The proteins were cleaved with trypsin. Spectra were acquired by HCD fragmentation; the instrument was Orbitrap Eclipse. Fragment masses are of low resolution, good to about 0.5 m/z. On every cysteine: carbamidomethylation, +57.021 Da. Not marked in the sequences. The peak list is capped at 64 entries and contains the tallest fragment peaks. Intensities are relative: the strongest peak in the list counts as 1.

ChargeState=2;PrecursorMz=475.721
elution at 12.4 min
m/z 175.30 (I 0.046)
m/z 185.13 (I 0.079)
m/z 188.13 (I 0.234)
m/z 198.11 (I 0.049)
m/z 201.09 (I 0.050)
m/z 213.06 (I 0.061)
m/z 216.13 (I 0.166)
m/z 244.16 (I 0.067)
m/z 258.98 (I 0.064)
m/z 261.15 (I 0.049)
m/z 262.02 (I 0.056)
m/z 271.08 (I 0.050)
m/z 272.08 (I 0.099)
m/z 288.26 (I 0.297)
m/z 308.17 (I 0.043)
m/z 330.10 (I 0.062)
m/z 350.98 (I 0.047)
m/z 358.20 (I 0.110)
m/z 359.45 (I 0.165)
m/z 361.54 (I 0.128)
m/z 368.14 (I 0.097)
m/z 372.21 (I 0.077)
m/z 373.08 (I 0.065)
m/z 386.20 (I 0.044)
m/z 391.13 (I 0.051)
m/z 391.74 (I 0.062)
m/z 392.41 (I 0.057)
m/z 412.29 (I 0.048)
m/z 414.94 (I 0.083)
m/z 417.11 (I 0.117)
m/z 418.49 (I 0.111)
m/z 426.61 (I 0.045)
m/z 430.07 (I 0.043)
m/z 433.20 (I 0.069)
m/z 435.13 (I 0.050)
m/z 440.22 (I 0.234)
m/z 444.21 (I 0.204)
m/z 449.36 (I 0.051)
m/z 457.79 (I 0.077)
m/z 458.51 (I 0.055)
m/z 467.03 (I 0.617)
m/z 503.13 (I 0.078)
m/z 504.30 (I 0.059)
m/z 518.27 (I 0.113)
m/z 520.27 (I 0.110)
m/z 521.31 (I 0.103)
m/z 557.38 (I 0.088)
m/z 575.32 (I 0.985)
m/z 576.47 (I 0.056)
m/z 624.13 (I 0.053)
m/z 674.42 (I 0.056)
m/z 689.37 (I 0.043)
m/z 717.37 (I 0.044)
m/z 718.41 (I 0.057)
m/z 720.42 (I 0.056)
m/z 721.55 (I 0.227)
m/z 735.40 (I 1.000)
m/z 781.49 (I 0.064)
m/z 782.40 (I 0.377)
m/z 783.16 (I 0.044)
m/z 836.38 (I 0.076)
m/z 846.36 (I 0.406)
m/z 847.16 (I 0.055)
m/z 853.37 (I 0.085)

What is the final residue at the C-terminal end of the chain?
Arginine (R)

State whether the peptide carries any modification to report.
No, there is none to report.

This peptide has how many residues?
Residues: 8.

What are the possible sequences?
NTCGTELR (prob. 99%)

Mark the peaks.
[(188.13, "a2"), (198.11, "b2-H2O"), (216.13, "b2"), (288.26, "y2"), (358.20, "b3-H2O"), (368.14, "y6++"), (433.20, "b4"), (467.03, "parent-H2O++"), (518.27, "y4"), (557.38, "y5-H2O"), (575.32, "y5"), (576.47, "y5 iso1"), (717.37, "y6-H2O"), (718.41, "y6-NH3"), (735.40, "y6"), (836.38, "y7")]